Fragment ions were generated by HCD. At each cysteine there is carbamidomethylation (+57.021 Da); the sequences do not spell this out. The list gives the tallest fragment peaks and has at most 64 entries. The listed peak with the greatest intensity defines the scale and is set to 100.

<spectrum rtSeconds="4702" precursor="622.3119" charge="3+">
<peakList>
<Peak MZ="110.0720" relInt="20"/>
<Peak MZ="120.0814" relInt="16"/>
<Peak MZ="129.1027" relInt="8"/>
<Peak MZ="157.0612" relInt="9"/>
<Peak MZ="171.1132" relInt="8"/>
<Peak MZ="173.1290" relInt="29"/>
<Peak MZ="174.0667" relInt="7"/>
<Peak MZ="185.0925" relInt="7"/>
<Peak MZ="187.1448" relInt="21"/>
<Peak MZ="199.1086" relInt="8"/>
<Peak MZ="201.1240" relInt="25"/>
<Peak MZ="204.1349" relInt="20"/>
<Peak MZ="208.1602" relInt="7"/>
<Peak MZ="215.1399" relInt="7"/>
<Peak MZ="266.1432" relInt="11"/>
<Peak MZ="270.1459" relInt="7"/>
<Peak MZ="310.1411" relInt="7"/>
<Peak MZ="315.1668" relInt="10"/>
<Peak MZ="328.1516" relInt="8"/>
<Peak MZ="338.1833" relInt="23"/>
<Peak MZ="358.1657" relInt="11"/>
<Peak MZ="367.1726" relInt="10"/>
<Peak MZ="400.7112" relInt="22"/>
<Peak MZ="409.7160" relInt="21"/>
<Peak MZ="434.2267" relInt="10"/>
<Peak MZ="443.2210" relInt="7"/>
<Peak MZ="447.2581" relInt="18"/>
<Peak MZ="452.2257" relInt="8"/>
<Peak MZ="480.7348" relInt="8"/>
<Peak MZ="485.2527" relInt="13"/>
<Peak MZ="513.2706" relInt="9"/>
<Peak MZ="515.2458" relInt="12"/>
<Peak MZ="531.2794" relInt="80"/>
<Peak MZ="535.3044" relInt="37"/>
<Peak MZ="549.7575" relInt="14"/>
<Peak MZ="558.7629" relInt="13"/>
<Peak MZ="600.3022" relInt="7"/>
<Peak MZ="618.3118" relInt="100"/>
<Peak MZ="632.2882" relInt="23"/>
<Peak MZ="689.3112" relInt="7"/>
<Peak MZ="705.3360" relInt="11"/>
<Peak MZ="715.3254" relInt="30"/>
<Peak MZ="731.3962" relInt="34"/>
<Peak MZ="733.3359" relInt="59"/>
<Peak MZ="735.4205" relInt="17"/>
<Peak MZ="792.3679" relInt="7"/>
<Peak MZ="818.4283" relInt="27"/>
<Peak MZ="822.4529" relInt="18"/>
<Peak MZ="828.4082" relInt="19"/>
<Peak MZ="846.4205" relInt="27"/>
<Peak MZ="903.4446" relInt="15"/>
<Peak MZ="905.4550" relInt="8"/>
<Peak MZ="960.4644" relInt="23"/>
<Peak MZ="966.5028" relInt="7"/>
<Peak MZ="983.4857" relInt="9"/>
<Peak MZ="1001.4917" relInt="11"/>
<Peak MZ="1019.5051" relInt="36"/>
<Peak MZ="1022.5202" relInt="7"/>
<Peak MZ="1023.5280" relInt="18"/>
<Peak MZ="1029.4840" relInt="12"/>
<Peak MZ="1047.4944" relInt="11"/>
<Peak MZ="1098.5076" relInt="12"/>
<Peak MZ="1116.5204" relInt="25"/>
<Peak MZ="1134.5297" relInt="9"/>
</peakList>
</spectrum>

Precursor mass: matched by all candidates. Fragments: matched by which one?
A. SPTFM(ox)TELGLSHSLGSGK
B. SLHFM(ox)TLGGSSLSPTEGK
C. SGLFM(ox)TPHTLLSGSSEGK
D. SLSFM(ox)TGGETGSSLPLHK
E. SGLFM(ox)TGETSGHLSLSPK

SLHFM(ox)TLGGSSLSPTEGK, labeled B. Matching b and y ions: 2 for A, 23 for B, 1 for C, 1 for D and 0 for E.

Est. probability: 99%
Identified fragments: 110.0720 (Imm-H); 120.0814 (Imm-F); 129.1027 (y1-H2O); 171.1132 (internal-LG); 173.1290 (a2); 185.0925 (internal-SP); 187.1448 (internal-TL-CO); 199.1086 (internal-PT); 201.1240 (b2); 204.1349 (y2); 215.1399 (internal-TL); 266.1432 (y5²⁺); 310.1411 (internal-PTE-H2O); 315.1668 (y3-H2O); 328.1516 (internal-PTE); 338.1833 (b3); 358.1657 (b6-H2O²⁺); 367.1726 (b6²⁺); 400.7112 (y8-H2O²⁺); 409.7160 (y8²⁺); 434.2267 (y4); 443.2210 (b8-H2O²⁺); 452.2257 (b8²⁺); 480.7348 (b9²⁺); 485.2527 (b4); 513.2706 (y5-H2O); 515.2458 (b10-H2O²⁺); 531.2794 (y5); 558.7629 (b11-H2O²⁺); 600.3022 (y6-H2O); 618.3118 (y6); 632.2882 (b5); 715.3254 (b6-H2O); 731.3962 (y7); 733.3359 (b6); 818.4283 (y8); 828.4082 (b7-H2O); 846.4205 (b7); 903.4446 (b8); 905.4550 (y9); 960.4644 (b9); 1001.4917 (y11-H2O); 1019.5051 (y11); 1029.4840 (b10-H2O); 1047.4944 (b10); 1116.5204 (b11-H2O); 1134.5297 (b11)